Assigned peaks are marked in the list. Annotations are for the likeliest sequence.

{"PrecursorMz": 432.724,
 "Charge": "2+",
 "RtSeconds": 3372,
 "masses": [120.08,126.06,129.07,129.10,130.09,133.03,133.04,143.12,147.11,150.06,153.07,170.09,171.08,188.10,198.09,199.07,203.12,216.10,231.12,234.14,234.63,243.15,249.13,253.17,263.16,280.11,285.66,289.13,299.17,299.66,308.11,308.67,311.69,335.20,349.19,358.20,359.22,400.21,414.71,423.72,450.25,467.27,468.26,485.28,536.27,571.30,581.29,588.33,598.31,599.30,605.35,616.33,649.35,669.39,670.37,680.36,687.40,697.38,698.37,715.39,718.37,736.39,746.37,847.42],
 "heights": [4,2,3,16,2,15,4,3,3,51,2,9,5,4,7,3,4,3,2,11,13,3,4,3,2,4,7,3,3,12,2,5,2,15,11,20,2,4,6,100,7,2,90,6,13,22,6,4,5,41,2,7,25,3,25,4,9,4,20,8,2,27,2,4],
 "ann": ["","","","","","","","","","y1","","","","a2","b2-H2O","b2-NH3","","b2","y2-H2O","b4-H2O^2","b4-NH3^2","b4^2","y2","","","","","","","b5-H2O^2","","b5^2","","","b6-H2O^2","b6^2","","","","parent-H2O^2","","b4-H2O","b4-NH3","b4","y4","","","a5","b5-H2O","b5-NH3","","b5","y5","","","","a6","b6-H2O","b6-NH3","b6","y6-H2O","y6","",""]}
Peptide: QSIRMVM
Estimated probability: 99%
Mods: none
Formula: C35H65N11O10S2
Calculated monoisotopic mass: 863.4357 Da
Cleavages seen: 6 of 6
Protein match: Cleavage and polyadenylation specificity factor subunit 6 (LOC113500207, A0A7E5W943)
Residues: 138-144
Neutral mass: 863.433 Da
Peptide ends: one end was not made by the enzyme

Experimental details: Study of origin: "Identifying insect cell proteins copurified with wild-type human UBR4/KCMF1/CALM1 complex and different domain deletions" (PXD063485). The biological source of the sample is Trichoplusia ni. Sample details: strain: High Five cells; material: purified recombinant human UBR4/KCMF1/CALM1 complex with copurified insect proteins; extract: HisTrap affinity and size-exclusion purification. enzyme=Asp-N. The spectra come from Orbitrap Exploris 480, and fragmentation was by HCD.